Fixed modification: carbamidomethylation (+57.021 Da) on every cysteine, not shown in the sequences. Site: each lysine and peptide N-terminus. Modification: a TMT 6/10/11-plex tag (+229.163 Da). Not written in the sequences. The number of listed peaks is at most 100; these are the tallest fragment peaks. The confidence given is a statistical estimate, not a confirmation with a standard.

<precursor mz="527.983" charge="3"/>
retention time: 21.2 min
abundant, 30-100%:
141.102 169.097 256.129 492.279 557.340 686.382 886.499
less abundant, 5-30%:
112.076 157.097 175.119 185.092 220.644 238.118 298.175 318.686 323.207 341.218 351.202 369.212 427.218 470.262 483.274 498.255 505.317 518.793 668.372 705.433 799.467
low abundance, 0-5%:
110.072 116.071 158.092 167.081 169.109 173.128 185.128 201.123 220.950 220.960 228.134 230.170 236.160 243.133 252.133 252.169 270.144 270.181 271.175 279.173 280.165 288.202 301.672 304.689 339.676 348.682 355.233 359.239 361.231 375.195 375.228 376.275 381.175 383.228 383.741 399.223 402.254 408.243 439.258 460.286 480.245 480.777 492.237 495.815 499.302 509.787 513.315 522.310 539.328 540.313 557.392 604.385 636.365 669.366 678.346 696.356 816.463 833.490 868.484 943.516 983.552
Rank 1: ATPHLQTVEK
Probability correct: 0.85
Elemental formula: C65[13C]8H122N16[15N]2O20
Matched intensity: 8%
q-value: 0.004
Source protein: Phosphoglycerate kinase (pgk, A0A6P1ZLI5)
Measured neutral mass: 1580.927 Da
Cleavage: one end was not made by the enzyme
Residues the ladder does not order: A1-T2
Peak labels:
376.275: y1
505.317: y2
604.385: y3
705.433: y4
833.490: y5
402.254: b2
499.302: b3
636.365: b4
318.686: b4^2
375.228: b5^2
439.258: b6^2
816.463: y5-NH3
408.243: y5-H2O^2
480.777: b7-H2O^2
522.310: precursor-NH3^3
110.072: H immonium
230.170: cleaved tag

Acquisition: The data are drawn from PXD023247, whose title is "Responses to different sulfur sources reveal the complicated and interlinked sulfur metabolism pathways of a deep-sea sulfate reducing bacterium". Sample organism: Oceanidesulfovibrio marinus. Cells lysed by sonication in 8 M urea; reduced, alkylated, trypsin digested; TMT labelled, pooled; high-pH reverse-phase fractionation; nanoLC-MS/MS on Q Exactive Plus, NSI positive mode, data-dependent acquisition. The sample: run type: fraction series; strain: CS1; material: cells. The digest was prepared with trypsin. The measurements used Q Exactive Plus as the mass spectrometer and HCD for fragmentation.